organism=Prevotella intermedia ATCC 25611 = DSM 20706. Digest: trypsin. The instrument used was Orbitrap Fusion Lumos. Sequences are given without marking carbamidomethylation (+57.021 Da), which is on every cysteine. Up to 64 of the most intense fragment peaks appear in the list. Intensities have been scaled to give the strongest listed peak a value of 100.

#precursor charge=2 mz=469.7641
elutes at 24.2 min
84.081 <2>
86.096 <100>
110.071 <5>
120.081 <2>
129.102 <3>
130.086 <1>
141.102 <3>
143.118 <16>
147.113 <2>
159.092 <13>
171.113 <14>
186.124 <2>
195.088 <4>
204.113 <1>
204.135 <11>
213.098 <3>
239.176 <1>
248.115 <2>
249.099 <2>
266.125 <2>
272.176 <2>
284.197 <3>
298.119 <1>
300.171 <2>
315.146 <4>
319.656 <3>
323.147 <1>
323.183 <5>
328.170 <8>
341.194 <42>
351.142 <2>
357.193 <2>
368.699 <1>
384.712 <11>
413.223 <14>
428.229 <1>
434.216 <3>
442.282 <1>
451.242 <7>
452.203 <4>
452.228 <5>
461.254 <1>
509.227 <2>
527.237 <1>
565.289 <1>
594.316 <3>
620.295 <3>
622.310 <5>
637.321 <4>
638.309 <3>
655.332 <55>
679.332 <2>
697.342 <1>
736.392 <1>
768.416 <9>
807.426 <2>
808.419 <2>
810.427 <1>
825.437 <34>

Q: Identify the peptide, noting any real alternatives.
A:
- LGIWQHGK 0.99

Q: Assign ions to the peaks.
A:
imm K-NH3: 84.08
imm L/I: 86.10
imm H: 110.07
y1-H2O: 129.10
y1-NH3: 130.09
a2: 143.12
y1: 147.11
imm W: 159.09
b2: 171.11
y2-H2O: 186.12
internal HG: 195.09
y2: 204.14
internal QH: 266.13
internal IW-CO: 272.18
b3: 284.20
internal IW: 300.17
internal WQ: 315.15
y5-NH3++: 319.66
internal QHG: 323.15
y3-H2O: 323.18
y5++: 328.17
y3: 341.19
internal GIW: 357.19
y6++: 384.71
y7++: 413.22
internal IWQ: 428.23
y4-H2O: 451.24
internal WQH: 452.20
y4-NH3: 452.23
p-NH3++: 461.25
internal WQHG: 509.23
internal IWQH: 565.29
y5-NH3: 638.31
y5: 655.33
y6: 768.42
y7: 825.44

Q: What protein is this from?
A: BACON domain-containing protein (PIOMA14_I_1839, A0A0S3ULN6), residues 439 to 446 (not unique: other genes encoding it, 12).